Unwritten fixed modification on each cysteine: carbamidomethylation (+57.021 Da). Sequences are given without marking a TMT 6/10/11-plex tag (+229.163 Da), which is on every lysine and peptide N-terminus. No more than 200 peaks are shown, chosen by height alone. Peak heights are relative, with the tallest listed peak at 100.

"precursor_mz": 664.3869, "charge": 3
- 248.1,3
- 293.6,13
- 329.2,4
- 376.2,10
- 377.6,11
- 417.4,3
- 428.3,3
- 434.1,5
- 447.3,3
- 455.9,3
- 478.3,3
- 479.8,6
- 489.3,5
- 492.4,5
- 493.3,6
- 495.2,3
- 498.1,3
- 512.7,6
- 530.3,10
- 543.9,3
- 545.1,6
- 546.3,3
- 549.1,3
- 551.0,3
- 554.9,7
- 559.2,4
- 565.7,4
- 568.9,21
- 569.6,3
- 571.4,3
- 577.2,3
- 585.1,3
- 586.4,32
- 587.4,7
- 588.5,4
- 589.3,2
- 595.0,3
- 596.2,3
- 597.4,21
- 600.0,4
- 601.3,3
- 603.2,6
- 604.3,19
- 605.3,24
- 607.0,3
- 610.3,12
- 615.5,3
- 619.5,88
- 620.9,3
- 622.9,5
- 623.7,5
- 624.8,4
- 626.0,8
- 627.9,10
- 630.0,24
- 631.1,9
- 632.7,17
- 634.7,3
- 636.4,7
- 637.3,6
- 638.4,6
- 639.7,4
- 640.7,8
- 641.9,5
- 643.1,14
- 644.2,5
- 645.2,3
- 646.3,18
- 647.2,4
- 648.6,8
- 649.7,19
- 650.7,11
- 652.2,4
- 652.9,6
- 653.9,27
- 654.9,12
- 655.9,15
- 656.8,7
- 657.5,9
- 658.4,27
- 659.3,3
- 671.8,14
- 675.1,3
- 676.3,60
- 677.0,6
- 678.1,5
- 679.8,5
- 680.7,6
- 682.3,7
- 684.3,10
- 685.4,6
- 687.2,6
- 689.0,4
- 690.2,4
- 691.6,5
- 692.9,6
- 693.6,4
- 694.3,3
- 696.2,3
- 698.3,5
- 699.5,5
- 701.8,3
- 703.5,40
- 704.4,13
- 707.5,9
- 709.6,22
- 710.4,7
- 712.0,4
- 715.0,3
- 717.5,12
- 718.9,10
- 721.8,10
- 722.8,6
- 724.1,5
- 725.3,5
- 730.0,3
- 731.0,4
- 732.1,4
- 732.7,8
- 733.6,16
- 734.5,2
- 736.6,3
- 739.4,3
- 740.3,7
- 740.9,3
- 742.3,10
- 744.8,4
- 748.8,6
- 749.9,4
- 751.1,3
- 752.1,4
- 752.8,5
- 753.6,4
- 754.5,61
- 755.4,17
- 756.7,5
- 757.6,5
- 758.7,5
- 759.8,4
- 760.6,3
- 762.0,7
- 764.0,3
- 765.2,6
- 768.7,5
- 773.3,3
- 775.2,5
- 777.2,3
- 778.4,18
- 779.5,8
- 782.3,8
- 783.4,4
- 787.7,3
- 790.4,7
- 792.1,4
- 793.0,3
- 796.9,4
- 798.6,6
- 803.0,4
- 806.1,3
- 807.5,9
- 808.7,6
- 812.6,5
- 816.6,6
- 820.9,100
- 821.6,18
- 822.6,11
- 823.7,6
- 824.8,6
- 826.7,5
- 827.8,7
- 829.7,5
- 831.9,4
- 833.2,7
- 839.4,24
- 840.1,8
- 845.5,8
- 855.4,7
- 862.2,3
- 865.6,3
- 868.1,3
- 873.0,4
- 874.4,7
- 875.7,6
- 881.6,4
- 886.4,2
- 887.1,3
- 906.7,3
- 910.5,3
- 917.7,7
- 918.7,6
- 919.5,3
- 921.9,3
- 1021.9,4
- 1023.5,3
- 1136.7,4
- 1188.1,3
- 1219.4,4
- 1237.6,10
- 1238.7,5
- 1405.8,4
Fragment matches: y1 (376.2) | y2 (489.3) | b8^2+ (568.9) | y3 (586.4) | y3 isotope (587.4) | b9-H2O^2+ (610.3) | b9^2+ (619.5) | y9^2+ (632.7) | y4 (657.5) | parent-H2O^3+ (658.4) | y10^2+ (676.3) | b11^2+ (703.5) | y5 (754.5) | y5 isotope (755.4) | b9 (1237.6) | b9 isotope (1238.7) | b11 (1405.8)
Possible identities:
1) RPTGSFNFTPAPLK (99%)
Mods: only the fixed ones
Molecular formula: C87[13C]8H149N21[15N]2O23
Monoisotopic mass: 1990.1406 Da
Precursor error: -0.9 ppm
Bonds covered: 8 of 13
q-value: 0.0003
Order not fixed by the main ion series: R1-G4, F6-F8

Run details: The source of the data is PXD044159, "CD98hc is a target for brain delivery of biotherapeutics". This sample is of Homo sapiens origin. Peptides were generated by digestion with trypsin. The instrument was Orbitrap Fusion, and the fragmentation method was CID. Fragments were measured at unit resolution, so match them within 0.5 m/z.